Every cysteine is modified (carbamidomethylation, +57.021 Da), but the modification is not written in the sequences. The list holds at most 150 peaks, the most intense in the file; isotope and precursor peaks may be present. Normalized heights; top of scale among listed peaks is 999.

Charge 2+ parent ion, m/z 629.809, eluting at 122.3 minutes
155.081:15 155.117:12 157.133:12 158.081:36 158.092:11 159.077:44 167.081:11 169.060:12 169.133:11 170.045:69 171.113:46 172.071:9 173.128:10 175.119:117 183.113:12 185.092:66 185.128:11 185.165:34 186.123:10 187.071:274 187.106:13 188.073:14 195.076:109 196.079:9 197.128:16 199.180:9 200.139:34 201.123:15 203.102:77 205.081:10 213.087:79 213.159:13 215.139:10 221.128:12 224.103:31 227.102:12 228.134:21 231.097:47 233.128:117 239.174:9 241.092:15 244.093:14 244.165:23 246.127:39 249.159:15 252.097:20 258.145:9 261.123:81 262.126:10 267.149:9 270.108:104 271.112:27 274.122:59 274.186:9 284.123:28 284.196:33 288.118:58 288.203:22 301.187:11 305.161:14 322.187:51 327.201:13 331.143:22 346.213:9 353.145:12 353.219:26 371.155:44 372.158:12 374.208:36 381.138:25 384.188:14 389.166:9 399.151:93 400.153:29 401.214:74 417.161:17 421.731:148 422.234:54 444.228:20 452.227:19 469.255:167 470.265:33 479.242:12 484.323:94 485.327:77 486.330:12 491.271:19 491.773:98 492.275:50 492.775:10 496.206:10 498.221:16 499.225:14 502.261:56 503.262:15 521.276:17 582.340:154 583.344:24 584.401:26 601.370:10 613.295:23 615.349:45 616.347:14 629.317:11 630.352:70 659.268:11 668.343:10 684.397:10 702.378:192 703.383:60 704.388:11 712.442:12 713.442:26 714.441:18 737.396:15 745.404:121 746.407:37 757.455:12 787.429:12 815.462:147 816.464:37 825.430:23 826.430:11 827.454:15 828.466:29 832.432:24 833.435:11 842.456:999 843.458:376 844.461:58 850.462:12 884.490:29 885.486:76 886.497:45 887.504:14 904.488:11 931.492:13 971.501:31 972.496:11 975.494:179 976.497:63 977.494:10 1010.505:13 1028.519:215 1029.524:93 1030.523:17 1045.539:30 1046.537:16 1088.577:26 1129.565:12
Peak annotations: 175.119 -> y1, 322.187 -> y2, 469.255 -> y3, 582.340 -> y4, 745.404 -> y5, 842.456 -> y6, 421.731 -> y6^2+, 971.501 -> y7, 1028.519 -> y8, 1129.565 -> y9, 231.097 -> b2, 288.118 -> b3, 417.161 -> b4, 158.092 -> y1-NH3, 305.161 -> y2-NH3, 452.227 -> y3-NH3, 825.430 -> y6-NH3, 1010.505 -> y8-H2O, 213.087 -> b2-H2O, 270.108 -> b3-H2O, 399.151 -> b4-H2O, 496.206 -> b5-H2O, 659.268 -> b6-H2O, 203.102 -> a2, 389.166 -> a4, 159.077 -> internal TG, 169.060 -> internal GE-H2O, 187.071 -> internal GE, 227.102 -> internal EP, 233.128 -> internal PY-CO, 261.123 -> internal PY, 284.123 -> internal GEP, 374.208 -> internal PYI, 521.276 -> internal PYIF, 668.343 -> internal PYIFF, 188.073 -> internal GE iso1, 262.126 -> internal PY iso1, 271.112 -> b3-H2O iso1, 400.153 -> b4-H2O iso1, 422.234 -> y6^2+ iso1, 583.344 -> y4 iso1, 746.407 -> y5 iso1, 826.430 -> y6-NH3 iso1, 843.458 -> y6 iso1, 844.461 -> y6 iso2, 1029.524 -> y8 iso1, 1030.523 -> y8 iso2
Putative IDs:
1. ETGEPYIFFR: 99%
Formula: C60H83N13O17; Calculated mass: 1257.6030 Da; Explained intensity: 56%; Backbone bonds with an ion: 9 of 9; Protein match: Ribonucleoside-diphosphate reductase subunit alpha (nrdA, O66503); Location: 455-464; Species: Aquifex aeolicus; Precursor neutral mass: 1257.603 Da

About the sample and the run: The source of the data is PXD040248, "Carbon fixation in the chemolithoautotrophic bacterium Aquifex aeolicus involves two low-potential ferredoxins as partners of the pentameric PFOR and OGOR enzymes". This sample is of Aquifex aeolicus origin. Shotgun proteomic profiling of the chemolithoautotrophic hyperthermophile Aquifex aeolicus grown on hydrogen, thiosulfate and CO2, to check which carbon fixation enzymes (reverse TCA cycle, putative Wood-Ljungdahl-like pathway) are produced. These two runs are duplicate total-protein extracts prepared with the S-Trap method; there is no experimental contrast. The proteins underwent trypsin digestion. For these measurements the instrument was Q Exactive and fragmentation was done by HCD.